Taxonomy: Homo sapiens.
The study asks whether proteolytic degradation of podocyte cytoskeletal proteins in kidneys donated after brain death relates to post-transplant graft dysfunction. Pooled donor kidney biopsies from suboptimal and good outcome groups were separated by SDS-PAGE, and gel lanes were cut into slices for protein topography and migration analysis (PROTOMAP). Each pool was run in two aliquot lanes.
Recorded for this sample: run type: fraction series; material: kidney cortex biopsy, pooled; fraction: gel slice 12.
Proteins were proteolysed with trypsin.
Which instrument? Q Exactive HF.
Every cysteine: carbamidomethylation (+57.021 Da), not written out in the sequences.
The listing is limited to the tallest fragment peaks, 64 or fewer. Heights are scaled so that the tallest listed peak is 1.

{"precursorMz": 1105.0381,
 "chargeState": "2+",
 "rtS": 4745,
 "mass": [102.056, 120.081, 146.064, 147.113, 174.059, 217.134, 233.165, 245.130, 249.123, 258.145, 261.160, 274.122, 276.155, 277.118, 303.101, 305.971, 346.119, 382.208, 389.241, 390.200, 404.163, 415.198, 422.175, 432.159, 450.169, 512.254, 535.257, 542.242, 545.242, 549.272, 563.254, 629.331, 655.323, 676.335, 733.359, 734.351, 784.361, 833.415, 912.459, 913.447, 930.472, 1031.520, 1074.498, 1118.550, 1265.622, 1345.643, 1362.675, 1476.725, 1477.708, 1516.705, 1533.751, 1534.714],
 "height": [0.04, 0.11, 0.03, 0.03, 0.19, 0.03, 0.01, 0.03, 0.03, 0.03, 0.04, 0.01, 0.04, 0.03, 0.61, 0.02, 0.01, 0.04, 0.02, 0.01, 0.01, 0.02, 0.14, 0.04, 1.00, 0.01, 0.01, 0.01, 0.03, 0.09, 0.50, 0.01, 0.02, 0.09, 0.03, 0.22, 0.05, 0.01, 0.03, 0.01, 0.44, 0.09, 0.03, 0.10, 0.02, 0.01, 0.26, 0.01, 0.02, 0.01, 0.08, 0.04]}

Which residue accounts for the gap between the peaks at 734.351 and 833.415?
Measured gap 99.064 versus residue mass 99.068: a match to valine (V).

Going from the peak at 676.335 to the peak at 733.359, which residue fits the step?
The interval measures 57.024 and matches glycine (G), residue mass 57.021.

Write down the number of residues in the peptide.
Its length is 19 residues.

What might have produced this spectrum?
[+42.0106]-MEFLLGNPFSTPVGQCLEK
Confidence: confident, 99%

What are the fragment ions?
450.169 b3; 303.101 b2; 563.254 b4; 930.472 y8; 1362.675 y12; 734.351 y6; 174.059 b1; 422.175 a3; 120.081 imm F; 1118.550 y10; 676.335 b5; 549.272 y4; 1031.520 y9; 1533.751 y14; 432.159 b3-H2O; 382.208 LGNP internal; 102.056 imm E; 261.160 FL internal; 276.155 y2; 545.242 b4-H2O; 147.113 y1; 258.145 y2-H2O; 277.118 EF internal; 1074.498 b9-NH3; 249.123 EF-CO internal; 733.359 b6; 912.459 y8-H2O; 245.130 PF internal; 217.134 PF-CO internal; 146.064 a1; 1265.622 y11; 389.241 y3; 655.323 PVGQCL internal; 1476.725 y13; 346.119 GQC internal; 1516.705 y14-NH3; 542.242 PVGQC internal; 913.447 y8-NH3; 833.415 y7; 274.122 CL internal; 390.200 EFL internal; 1345.643 y12-NH3; 535.257 a4; 629.331 PFSTPV internal; 233.165 FL-CO internal

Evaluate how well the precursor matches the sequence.
Theory gives m/z 1105.0370; the error is then +1.0 ppm.

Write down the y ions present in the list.
y1, y2, y3, y4, y6, y7, y8, y9, y10, y11, y12, y13 and y14.

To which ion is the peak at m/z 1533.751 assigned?
What appears at m/z 1533.751 is y14, namely the last 14 residues (GNPFSTPVGQCLEK), charge 1+.

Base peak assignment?
At m/z 450.169 the ion is b3, which denotes the first 3 residues (MEF), charge 1+.